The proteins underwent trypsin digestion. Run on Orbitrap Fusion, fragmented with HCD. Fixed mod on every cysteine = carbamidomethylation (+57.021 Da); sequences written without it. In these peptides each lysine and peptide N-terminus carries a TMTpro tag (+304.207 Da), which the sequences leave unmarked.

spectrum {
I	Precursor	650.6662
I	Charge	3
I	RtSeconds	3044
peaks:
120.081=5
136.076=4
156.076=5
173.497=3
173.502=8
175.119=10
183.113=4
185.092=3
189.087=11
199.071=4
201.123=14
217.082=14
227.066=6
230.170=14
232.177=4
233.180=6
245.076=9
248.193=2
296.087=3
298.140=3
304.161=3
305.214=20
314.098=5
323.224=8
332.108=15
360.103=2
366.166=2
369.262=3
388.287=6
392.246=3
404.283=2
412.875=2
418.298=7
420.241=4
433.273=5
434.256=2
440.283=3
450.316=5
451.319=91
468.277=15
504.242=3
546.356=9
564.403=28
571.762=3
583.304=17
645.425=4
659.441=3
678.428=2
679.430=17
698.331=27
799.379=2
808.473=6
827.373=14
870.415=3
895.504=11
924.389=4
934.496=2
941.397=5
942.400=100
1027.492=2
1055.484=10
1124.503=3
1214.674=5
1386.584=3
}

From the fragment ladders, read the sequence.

At charge 3+, a precursor m/z of 650.6662 gives a neutral mass of 1948.977 Da.

y ions: C-terminus first, starting mass water plus a proton (19.018):
y1 451.319: +432.301 = K(+304.21)
y2 564.403: +113.084 = L/I
y3 679.430: +115.027 = D
y4 808.473: +129.043 = E
y5 895.504: +87.031 = S
MH+ minus the last y ion: 1054.48 = a stretch of undetermined residues

b series, read from the N-terminus, beginning at a proton (1.007):
b1 468.277: +467.270 = Y with the terminal +304.21
b2 583.304: +115.027 = D
b3 698.331: +115.027 = D
b4 827.373: +129.042 = E
b5 942.400: +115.027 = D
b6 1055.484: +113.084 = L/I
b? 1386.584: +331.100 = a stretch of undetermined residues
The whole peptide (MH+ - H2O) lies 545.39 above the last b ion, matching a gap (could be K(+304.21) + L/I, in either order)

We match the spectrum to YDDEDISEDIK, calculated mass 1948.976 Da. These steps cannot tell L from I.

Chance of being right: 99%
Peak labels: Imm-Y = 136.076 | internal IS-H2O = 183.113 | internal SE-CO = 189.087 | internal SE-H2O = 199.071 | internal IS = 201.123 | internal SE = 217.082 | internal DE-H2O = 227.066 | internal DE = 245.076 | cleaved tag = 305.214 | internal SED-H2O = 314.098 | internal SED = 332.108 | internal DDE = 360.103 | a1 = 440.283 | y1 = 451.319 | b1 = 468.277 | y2 = 564.403 | b2 = 583.304 | y3 = 679.430 | b3 = 698.331 | a4 = 799.379 | y4 = 808.473 | b4 = 827.373 | y5 = 895.504 | b5-H2O = 924.389 | b5 = 942.400 | a6 = 1027.492 | b6 = 1055.484 | b7-H2O = 1124.503 | b9 = 1386.584